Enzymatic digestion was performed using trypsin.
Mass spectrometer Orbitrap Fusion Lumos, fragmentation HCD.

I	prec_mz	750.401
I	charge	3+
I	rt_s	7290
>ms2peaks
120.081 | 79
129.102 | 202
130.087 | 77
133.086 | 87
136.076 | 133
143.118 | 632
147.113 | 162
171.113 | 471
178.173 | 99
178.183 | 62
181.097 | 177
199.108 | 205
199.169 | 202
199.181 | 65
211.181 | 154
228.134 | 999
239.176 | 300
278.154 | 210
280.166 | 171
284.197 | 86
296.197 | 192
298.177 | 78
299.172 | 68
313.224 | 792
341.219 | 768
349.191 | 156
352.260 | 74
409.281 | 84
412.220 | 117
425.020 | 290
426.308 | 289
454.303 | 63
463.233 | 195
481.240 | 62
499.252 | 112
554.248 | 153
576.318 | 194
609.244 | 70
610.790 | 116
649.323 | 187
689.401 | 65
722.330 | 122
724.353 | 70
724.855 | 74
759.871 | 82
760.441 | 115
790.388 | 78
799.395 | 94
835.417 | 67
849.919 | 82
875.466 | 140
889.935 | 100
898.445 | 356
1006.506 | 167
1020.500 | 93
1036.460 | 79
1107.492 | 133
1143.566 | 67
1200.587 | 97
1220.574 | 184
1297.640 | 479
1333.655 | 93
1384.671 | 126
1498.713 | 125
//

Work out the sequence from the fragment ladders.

The precursor m/z of 750.401 at charge 3+ translates to a neutral mass of 2248.181 Da.

The y ladder begins at 19.018 (water plus a proton) and is read from the C-terminus:
y1 147.113: +128.095 = K
y2 278.154: +131.041 = M
y3 349.191: +71.037 = A
y4 463.233: +114.042 = N
y5 576.318: +113.085 = L/I
y6 689.401: +113.083 = L/I
y7 760.441: +71.040 = A
y8 875.466: +115.025 = D
y9 1006.506: +131.040 = M
y10 1143.566: +137.060 = H
y11 1200.587: +57.021 = G
y12 1297.640: +97.053 = P
y13 1384.671: +87.031 = S
y14 1498.713: +114.042 = N
Delta mass, final y ion to intact peptide (MH+): 750.48 = residues not identified by this step

For the b series, read from the N-terminus and start from a proton (1.007):
b2 171.113: +170.106 = possibly A + V, or G + L/I (order not shown)
b3 228.134: +57.021 = G
b4 341.219: +113.085 = L/I
b5 454.303: +113.084 = L/I

From b 454.303, y 1498.713 and the neutral mass: 297.18 = residues not identified by this step

These singly charged ions give only part of the sequence: <gap 170.106>GLL<gap 297.18>NSPGHMDALLNAMK. L = Leu or Ile.

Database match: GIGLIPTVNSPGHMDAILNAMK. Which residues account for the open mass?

GI weighs 170.106, for the gap of 170.106.
PTV weighs 297.169, for the gap of 297.18.
Its calculated mass is 2248.171 Da, and the precursor gives 2248.181.

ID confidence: 99%
Peak annotations:
228.134,b3
313.224,a4
341.219,b4
143.118,a2
1297.640,y12
171.113,b2
898.445,y17^2
426.308,a5
278.154,y2
199.108,internal PT
129.102,y1-H2O
463.233,y4
576.318,y5
649.323,y12^2
181.097,internal PT-H2O
280.166,internal PTV-H2O
1006.506,y9
147.113,y1
349.191,y3
875.466,y8
1384.671,y13
1498.713,y14
412.220,internal PTVN
760.441,y7
499.252,internal PTVNS
889.935,y17-NH3^2
1200.587,y11
799.395,y15^2
284.197,internal IGL
849.919,y16^2
298.177,internal PTV
790.388,y15-H2O^2
130.087,y1-NH3
609.244,internal PGHMDA
299.172,internal LNA
1143.566,y10
689.401,y6
454.303,b5